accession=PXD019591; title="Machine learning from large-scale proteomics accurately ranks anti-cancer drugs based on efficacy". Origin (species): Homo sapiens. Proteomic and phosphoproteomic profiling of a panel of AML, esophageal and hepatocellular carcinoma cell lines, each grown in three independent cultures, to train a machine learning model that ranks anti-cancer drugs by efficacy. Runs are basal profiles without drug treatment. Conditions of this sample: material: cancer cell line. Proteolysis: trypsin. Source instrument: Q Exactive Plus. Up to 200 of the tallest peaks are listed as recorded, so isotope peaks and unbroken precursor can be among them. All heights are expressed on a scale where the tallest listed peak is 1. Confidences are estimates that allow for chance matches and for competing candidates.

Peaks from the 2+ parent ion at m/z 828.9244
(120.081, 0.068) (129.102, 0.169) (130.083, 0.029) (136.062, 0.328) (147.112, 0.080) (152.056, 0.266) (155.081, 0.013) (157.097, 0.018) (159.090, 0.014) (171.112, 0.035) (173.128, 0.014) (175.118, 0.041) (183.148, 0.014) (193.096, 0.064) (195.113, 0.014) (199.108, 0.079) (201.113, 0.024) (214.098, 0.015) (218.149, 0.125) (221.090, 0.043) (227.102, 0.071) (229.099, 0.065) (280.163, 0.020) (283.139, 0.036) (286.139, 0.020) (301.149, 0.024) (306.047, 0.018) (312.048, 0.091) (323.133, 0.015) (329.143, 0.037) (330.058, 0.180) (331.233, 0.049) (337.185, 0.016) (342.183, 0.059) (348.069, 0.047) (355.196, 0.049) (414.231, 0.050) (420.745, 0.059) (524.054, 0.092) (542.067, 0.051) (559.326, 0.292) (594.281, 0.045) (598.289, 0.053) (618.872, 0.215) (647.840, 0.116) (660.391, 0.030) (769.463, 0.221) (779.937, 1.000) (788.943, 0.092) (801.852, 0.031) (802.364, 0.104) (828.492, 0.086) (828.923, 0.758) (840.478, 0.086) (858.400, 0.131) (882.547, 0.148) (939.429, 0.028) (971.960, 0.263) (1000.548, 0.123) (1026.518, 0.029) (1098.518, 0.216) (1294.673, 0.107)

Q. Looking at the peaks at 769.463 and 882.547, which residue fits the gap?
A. Difference 113.084, in line with leucine or isoleucine (L/I) (residue mass 113.084).

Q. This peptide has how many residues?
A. Residues: 14.

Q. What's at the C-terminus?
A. Lysine (K)

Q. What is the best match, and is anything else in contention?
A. [Gln->pyro-Glu]-QQT[Phospho]PEKLPIPMIAK 0.99

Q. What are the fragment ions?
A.
147.11,y1
218.15,y2
331.23,y3
559.33,y5
769.46,y7
882.55,y8
618.87,y11^2+
1098.52,b9
598.29,b10^2+
129.10,y1-H2O
130.08,y1-NH3
660.39,y12-H3PO4^2+
323.13,b3-H3PO4
1000.55,b9-H3PO4
779.94,parent-H3PO4^2+
828.92,parent^2+
199.11,internal PE-CO
227.10,internal PE
229.10,internal PM
337.19,internal PEK-H2O
342.18,internal IPM
355.20,internal PEK

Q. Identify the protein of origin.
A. Serine/threonine-protein kinase greatwall (MASTL, Q96GX5), residues 517 to 530.

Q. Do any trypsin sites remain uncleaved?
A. Missed cleavages: 1; C-terminal to K6.

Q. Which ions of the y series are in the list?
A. y1, y2, y3, y5, y7, y8 and y11.

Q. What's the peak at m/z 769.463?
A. What appears at m/z 769.463 is y7, namely the last 7 residues (PIPMIAK), charge 1+.